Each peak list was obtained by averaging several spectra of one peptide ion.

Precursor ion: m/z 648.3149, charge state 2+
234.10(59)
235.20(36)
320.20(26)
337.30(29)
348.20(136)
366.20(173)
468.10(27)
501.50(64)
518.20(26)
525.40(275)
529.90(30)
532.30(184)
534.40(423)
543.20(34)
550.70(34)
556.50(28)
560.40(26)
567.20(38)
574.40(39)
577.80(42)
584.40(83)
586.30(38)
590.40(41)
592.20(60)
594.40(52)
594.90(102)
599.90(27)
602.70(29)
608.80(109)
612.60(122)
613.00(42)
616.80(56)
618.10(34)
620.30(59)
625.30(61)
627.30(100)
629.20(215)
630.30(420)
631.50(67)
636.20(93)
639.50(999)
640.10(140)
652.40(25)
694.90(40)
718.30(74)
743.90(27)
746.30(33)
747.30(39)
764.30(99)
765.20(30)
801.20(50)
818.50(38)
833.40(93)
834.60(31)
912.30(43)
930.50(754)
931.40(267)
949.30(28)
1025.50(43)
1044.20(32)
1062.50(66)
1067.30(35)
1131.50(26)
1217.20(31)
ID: IDHPDADANISK (confidence 0.99)
PTMs: none; Elemental formula: C54H86N16O21; Explained intensity: 61%; From protein: Uncharacterized GTP-binding protein C428.15 (SPBC428.15, O94362); Residues: 230-241
What each peak is: y2 at 234.10, y5 at 532.30, y7 at 718.30, y8 at 833.40, y9 at 930.50, y10(2+) at 534.40, b3 at 366.20, b7 at 764.30, b9 at 949.30, b10 at 1062.50, y6-NH3 at 630.30, y10-H2O(2+) at 525.40, b3-H2O at 348.20, b7-H2O at 746.30, b11-H2O at 1131.50, precursor-H2O(2+) at 639.50, precursor-NH3(2+) at 640.10, b7 M+1 at 765.20, y8 M+1 at 834.60

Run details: The origin of the sample is Schizosaccharomyces pombe. Fragmentation method: CID. Expect fragment mass errors of up to 0.5 m/z.